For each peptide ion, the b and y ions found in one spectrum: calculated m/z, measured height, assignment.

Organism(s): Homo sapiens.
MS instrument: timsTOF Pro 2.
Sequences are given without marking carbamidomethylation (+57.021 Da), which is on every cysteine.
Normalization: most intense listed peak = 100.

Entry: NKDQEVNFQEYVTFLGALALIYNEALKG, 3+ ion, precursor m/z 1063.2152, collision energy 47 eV
```
616.78: 100 b10++
1232.55: 97 b10
552.26: 85 b9++
1020.57: 82 y9
1275.73: 73 y12
1103.51: 71 b9
317.22: 69 y3
794.40: 68 y7
204.13: 60 y2
486.23: 60 b4
698.31: 58 b11++
714.34: 56 b6
358.17: 54 b3
488.23: 54 b8++
517.30: 51 y5
975.45: 51 b8
956.96: 49 b16++
1494.69: 47 b12
388.26: 46 y4
992.48: 44 b17++
1332.75: 44 y13
631.34: 44 y6
615.27: 39 b5
928.45: 38 b15++
828.38: 31 b7
638.37: 29 y12++
1445.84: 28 y14
907.49: 27 y8
1742.80: 26 b14
1492.76: 24 b26++
1395.62: 23 b11
1091.61: 22 y10
1204.69: 20 y11
1693.95: 20 y16
1595.73: 10 b13
1592.90: 9 y15
```

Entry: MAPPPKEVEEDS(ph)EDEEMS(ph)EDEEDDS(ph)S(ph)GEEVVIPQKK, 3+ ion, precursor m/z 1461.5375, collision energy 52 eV
```
613.40: 100 y5
500.32: 73 y4
147.11: 65 y1
940.58: 58 y8
1180.43: 55 y19++
751.38: 48 b7
1223.56: 48 b11
811.54: 45 y7
1460.64: 44 y12
1638.04: 40 y26++
850.45: 32 b8
1390.56: 30 b12
1690.70: 30 y14
1126.65: 27 y10
712.47: 19 y6
1580.53: 19 y25++
1763.67: 16 b15
```

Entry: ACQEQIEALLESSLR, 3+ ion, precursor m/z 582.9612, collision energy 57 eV
```
704.39: 100 y6
462.27: 35 y4
591.31: 28 y5
730.32: 25 b6
175.12: 24 y1
232.08: 21 b2
1017.56: 20 y9
489.18: 20 b4
288.20: 16 y2
888.51: 16 y8
375.24: 15 y3
360.13: 15 b3
617.23: 10 b5
296.16: 10 y5++
817.48: 9 y7
930.40: 9 b8
859.36: 6 b7
1130.64: 5 y10
```

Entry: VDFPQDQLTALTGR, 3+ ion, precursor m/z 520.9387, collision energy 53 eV
```
517.31: 100 y5
618.36: 69 y6
446.27: 53 y4
333.19: 22 y3
175.12: 20 y1
974.53: 20 y9
1102.59: 17 y10
362.17: 16 b3
459.22: 16 b4
702.31: 14 b6
232.14: 14 y2
731.44: 13 y7
587.28: 12 b5
859.50: 11 y8
830.37: 11 b7
215.10: 10 b2
600.32: 10 y11++
1199.64: 5 y11
```

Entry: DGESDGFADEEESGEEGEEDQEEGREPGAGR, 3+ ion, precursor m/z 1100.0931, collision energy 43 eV
```
937.39: 100 y17++
1073.94: 94 y20++
1260.50: 88 y23++
708.25: 87 b7
808.35: 74 y15++
650.80: 63 y12++
894.31: 62 b9
457.25: 61 y5
1499.09: 57 y28++
965.90: 55 y18++
1009.42: 55 y19++
1455.57: 54 y27++
389.13: 53 b4
1202.98: 47 y22++
586.29: 42 y6
1296.02: 39 y24++
561.18: 38 b6
779.28: 37 b8
1398.06: 36 y26++
928.46: 32 y9
1138.46: 28 y21++
593.28: 9 y11++
799.42: 9 y8
```

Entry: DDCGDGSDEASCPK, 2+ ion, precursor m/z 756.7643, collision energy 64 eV
```
231.06: 100 b2
1122.44: 45 y11
563.14: 38 b5
950.39: 38 y9
562.27: 37 y5
691.31: 36 y6
1282.47: 33 y12
1065.42: 25 y10
806.33: 24 y7
491.23: 24 y4
893.37: 18 y8
404.20: 12 y3
244.17: 10 y2
```

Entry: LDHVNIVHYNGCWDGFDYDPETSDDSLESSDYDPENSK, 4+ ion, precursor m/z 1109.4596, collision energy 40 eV
```
862.39: 100 b14++
147.11: 74 y1
689.31: 66 y6
465.25: 65 b4
574.28: 63 y5
1383.59: 52 y12
366.18: 49 b3
477.23: 48 y4
1091.56: 47 b9
1422.66: 46 b12
852.37: 42 y7
791.44: 40 b7
928.50: 38 b8
1160.99: 33 b19++
1021.94: 31 b17++
1141.46: 30 y10
1054.43: 29 y9
1205.61: 29 b10
1103.48: 27 b18++
1254.49: 26 y22++
967.40: 25 y8
1787.71: 24 y16
1470.62: 23 y13
1270.51: 21 y11
1585.65: 19 y14
1608.74: 8 b13
```

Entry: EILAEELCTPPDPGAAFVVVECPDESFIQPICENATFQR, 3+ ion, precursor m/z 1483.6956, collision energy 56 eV
```
175.12: 100 y1
243.13: 74 b2
1235.58: 70 y10
303.18: 67 y2
685.34: 64 b6
556.30: 63 b5
958.46: 58 b8
427.26: 50 b4
551.29: 49 y4
1026.48: 49 y17++
1623.79: 48 y13
1363.64: 42 y11
1710.83: 36 y14
450.25: 36 y3
513.23: 31 y8++
1059.50: 31 b9
1910.92: 29 b18
1368.64: 26 b12
1695.79: 22 y30++
798.42: 21 b7
736.37: 20 y6
865.42: 20 y7
1220.55: 19 y20++
1476.73: 15 y12
622.33: 8 y5
1025.45: 8 y8
```

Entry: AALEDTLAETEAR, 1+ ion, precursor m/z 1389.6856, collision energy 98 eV
```
890.46: 100 y8
476.25: 60 y4
601.28: 52 b6
246.16: 42 y2
500.24: 28 b5
385.21: 23 b4
714.37: 17 b7
789.41: 16 y7
1005.48: 15 y9
605.29: 14 y5
676.33: 13 y6
256.17: 13 b3
375.20: 7 y3
785.40: 5 b8
1247.61: 2 y11
914.45: 2 b9
1318.65: 1 y12
1144.54: 1 b11
1015.49: 1 b10
1215.57: 1 b12
1134.53: 1 y10
```

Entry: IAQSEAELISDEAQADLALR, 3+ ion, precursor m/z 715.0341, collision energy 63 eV
```
472.32: 100 y4
857.48: 88 y8
658.39: 84 y6
786.45: 76 y7
729.34: 75 b7
1101.55: 70 y10
587.35: 69 y5
955.51: 37 b9
842.43: 37 b8
288.20: 33 y2
313.19: 32 b3
1188.59: 31 y11
175.12: 25 y1
359.24: 23 y3
1286.61: 22 b12
185.13: 21 b2
986.53: 20 y9
400.22: 20 b4
529.26: 17 b5
429.25: 16 y8++
1414.75: 15 y13
600.30: 13 b6
1743.88: 12 y16
872.44: 8 y16++
1301.67: 4 y12
```

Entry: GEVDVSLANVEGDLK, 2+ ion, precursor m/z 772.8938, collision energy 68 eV
```
401.17: 100 b4
260.20: 96 y2
375.22: 96 y3
774.40: 92 y7
845.44: 89 y8
432.25: 88 y4
561.29: 88 y5
660.36: 84 y6
1259.65: 80 y12
1144.62: 77 y11
187.07: 70 b2
958.52: 70 y9
885.43: 51 b9
587.27: 50 b6
1358.72: 39 y13
286.14: 38 b3
1045.55: 14 y10
```

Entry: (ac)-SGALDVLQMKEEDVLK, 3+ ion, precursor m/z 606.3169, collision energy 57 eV
```
187.07: 100 b2
860.47: 92 y7
1232.66: 72 y10
496.26: 66 y8++
474.29: 64 y4
260.20: 62 y2
603.33: 62 y5
616.83: 56 y10++
732.38: 54 y6
1446.75: 38 y12
258.11: 35 b3
1119.57: 28 y9
```